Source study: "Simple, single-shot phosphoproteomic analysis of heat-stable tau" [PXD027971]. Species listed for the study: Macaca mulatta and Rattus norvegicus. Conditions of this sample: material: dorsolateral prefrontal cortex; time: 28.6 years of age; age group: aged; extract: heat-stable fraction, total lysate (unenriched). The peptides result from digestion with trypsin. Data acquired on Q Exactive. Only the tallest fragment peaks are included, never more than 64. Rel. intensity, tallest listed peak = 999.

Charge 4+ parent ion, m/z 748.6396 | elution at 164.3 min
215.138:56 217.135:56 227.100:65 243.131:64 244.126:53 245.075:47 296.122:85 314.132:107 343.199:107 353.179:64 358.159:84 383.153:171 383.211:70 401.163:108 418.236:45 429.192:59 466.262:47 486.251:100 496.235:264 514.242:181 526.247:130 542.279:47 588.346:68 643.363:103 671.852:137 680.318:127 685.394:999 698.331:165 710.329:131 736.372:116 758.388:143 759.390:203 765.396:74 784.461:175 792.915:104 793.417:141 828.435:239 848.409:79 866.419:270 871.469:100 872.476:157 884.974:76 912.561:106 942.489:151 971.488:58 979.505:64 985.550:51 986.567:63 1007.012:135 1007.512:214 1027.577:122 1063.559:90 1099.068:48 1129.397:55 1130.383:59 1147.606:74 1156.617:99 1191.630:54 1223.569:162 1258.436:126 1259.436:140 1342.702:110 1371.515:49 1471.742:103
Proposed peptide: SPESLPSPALEDIAIEWEDKVPGLKDR 95%
Modifications: none
Chemical formula: C133H211N33O45
Calculated mass: 2990.5237 Da
Mass error: +1.9 ppm
Share of listed intensity explained: 78%
Backbone bonds with an ion: 20 of 26
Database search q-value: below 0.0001
Stretches of unproven order: S1-E3, P6-S7, G23-L24, K25-R27
Labelled peaks:
215.138 56 internal-LE-CO
217.135 56 ?
227.100 65 internal-PE
243.131 64 internal-LE
244.126 53 internal-DK
245.075 47 internal-ED
296.122 85 b3-H2O+
314.132 107 b3+
343.199 107 y6++
353.179 64 internal-PSPA
358.159 84 internal-LED
383.153 171 b4-H2O+
383.211 70 ?
401.163 108 b4+
418.236 45 y3+
429.192 59 internal-ALED
466.262 47 internal-PSPAL
486.251 100 a5+
496.235 264 b5-H2O+
514.242 181 b5+
526.247 130 internal-PALED
542.279 47 ?
588.346 68 y5+
643.363 103 ?
671.852 137 y11++
680.318 127 b7-H2O+
685.394 999 y6+
698.331 165 b7+
710.329 131 ?
736.372 116 y12++
758.388 143 ?
759.390 203 ?
765.396 74 y20+++
784.461 175 y7+
792.915 104 y13++
793.417 141 y13++ isotope
828.435 239 y14++
848.409 79 b9-H2O+
866.419 270 b9+
871.469 100 ?
872.476 157 ?
884.974 76 y15++
912.561 106 y8+
942.489 151 y16++
971.488 58 ?
979.505 64 b10+
985.550 51 ?
986.567 63 ?
1007.012 135 y17++
1007.512 214 y17++ isotope
1027.577 122 y9+
1063.559 90 y18++
1099.068 48 y19++
1129.397 55 ?
1130.383 59 ?
1147.606 74 y20++
1156.617 99 y10+
1191.630 54 ?
1223.569 162 b12+
1258.436 126 ?
1259.436 140 ?
1342.702 110 y11+
1371.515 49 ?
1471.742 103 y12+